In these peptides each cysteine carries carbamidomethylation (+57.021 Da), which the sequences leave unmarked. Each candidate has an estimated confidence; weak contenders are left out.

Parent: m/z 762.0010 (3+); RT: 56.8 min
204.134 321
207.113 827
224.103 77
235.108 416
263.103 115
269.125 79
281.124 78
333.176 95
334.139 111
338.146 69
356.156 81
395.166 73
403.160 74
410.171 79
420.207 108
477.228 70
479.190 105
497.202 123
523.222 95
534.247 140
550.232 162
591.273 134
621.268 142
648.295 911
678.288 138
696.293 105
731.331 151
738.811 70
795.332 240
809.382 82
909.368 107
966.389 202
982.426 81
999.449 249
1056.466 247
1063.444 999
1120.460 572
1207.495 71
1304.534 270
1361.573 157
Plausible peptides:
- SFFDAAGLGGGPSGPGNM[+15.9949]GGGGSEGK [99%]
Molecular formula: C95H142N28O36S | Precursor error: -2.2 ppm
Identified fragments:
204.134 → y2
207.113 → a2
235.108 → b2
263.103 → internal-FD
269.125 → internal-PGN
333.176 → y3
334.139 → internal-FDA
410.171 → internal-FFD
420.207 → y4
477.228 → y5
479.190 → b4-H2O
497.202 → b4
523.222 → y12-H2O 2+
534.247 → y6
550.232 → b5-H2O
591.273 → y7
621.268 → b6-H2O
648.295 → y8
678.288 → b7-H2O
696.293 → b7
731.331 → y9-CH4SO
795.332 → y9
809.382 → b8
909.368 → y10
966.389 → y11
999.449 → y12-CH4SO
1056.466 → y13-CH4SO
1063.444 → y12
1120.460 → y13
1207.495 → y14
1304.534 → y15
1361.573 → y16

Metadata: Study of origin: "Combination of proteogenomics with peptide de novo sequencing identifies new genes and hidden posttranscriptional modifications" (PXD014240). Origin (species): Sordaria macrospora. Recorded for this sample: strain: R19027 (wild type); genotype: wild type; genome: PRJNA391581; material: mycelium; time: 7 days; medium: BMM liquid medium; method: trypsin digestion, pH 8. The sample was digested using trypsin.